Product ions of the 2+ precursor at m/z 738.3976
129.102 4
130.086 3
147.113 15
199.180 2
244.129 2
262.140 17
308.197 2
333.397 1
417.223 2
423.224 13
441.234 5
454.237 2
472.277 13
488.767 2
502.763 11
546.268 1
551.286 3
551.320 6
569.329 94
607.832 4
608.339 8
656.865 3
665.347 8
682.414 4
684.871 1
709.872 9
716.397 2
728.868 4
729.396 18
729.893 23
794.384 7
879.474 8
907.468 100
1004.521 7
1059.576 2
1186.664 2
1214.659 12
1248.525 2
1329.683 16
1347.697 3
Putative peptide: YPRETFLPPLDK [0.99]
Chemical formula: C70H106N16O19
Calculated mass: 1474.7820 Da
Precursor error: -0.9 ppm
Backbone bonds with an ion: 10 of 11
Precursor neutral mass: 1474.781 Da
Peaks accounted for: 147.11 y1+ +K, 262.14 y2+ +D, 472.28 y4+ +PL, 569.33 y5+ +P, 682.41 y6+ +L, 1059.58 y9+ +ETF, 608.34 y10++ +R, 656.87 y11++ +P, 417.22 b3+ +YPR, 546.27 b4+ +E, 794.38 b6+ +TF, 907.47 b7+ +L, 454.24 b7++, 1004.52 b8+ +P, 502.76 b8++, 551.29 b9++ +P, 1214.66 b10+ +L, 607.83 b10++, 1329.68 b11+ +D, 665.35 b11++, 129.10 y1-H2O+, 130.09 y1-NH3+, 244.13 y2-H2O+, 551.32 y5-H2O+, 879.47 a7+, 1186.66 a10+, 729.40 prec-H2O++, 308.20 int(LPP), 423.22 int(PPLD), 729.89 prec-H2O++ isotope

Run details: Recorded for this sample: run type: standard. The experiment used HCD for fragmentation. Material: synthetic peptides.